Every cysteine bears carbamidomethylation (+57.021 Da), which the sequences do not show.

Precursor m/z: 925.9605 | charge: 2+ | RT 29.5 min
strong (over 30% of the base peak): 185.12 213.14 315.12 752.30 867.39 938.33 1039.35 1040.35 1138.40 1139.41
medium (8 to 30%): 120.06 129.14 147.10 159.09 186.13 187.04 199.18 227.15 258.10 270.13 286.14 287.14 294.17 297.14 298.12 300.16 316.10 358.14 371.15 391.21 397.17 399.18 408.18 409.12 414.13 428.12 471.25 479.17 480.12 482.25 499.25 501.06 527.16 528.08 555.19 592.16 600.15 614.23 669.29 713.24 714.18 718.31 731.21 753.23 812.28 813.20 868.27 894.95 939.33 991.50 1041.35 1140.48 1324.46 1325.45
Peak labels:
147.10	y(1)
294.17	y(2)
408.18	y(3)
479.17	y(4)
592.16	y(5)
752.30	y(6)
867.39	y(7)
938.33	y(8)
1039.35	y(9)
1138.40	y(10)
1324.46	y(11)
213.14	b(2)
270.13	b(3)
399.18	b(4)
527.16	b(5)
713.24	b(6)
812.28	b(7)
185.12	a(2)
371.15	a(4)
499.25	a(5)
120.06	imm F
159.09	imm W
480.12	y(4) isotope
714.18	b(6) isotope
753.23	y(6) isotope
868.27	y(7) isotope
939.33	y(8) isotope
1040.35	y(9) isotope
1139.41	y(10) isotope
1325.45	y(11) isotope
Hits:
#1 VIGEQWVTADCLANFK [99%]
Modified residues: only the fixed ones; Formula: C83H127N21O25S; Matched intensity: 62%; Bonds covered: 14 of 15; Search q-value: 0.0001; From protein: FI23914p1 (HIPP1, Q9VPB0); Position in protein: 903-918; Species: Drosophila melanogaster; Neutral mass: 1849.906 Da; Stretches of unproven order: V1-I2

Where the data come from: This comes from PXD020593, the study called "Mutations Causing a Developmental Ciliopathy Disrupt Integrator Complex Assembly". The study's record names Drosophila melanogaster and Homo sapiens. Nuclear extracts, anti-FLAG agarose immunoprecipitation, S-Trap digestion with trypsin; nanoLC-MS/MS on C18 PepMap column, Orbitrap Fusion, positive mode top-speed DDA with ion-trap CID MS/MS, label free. Recorded for this sample: strain: S2. Enzymatic digestion was performed using trypsin. MS instrument: Orbitrap Fusion. MS2 resolution: low (0.5 m/z tolerance).